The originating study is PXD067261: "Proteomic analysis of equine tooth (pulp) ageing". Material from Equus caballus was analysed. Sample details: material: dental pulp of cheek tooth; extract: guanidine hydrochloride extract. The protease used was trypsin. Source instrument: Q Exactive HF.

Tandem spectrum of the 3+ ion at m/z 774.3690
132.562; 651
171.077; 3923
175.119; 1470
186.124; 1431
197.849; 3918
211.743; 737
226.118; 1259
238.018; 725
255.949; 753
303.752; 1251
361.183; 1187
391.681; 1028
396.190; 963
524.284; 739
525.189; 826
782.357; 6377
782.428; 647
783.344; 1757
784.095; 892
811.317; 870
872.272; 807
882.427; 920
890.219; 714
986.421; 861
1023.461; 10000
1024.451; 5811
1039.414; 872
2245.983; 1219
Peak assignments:
| m/z | ion |
|---|---|
| 175.119 | y1 +R |
| 361.183 | y3 +GE |
| 782.357 | y7 |
| 391.681 | y7^2 |
| 1023.461 | y10 +P[+15.9949]GA |
Peptide: GSP[+15.9949]GP[+15.9949]QGVKGESGKP[+15.9949]GAP[+15.9949]GHNGER
Chance of being right: 30%
Measured neutral mass: 2320.085 Da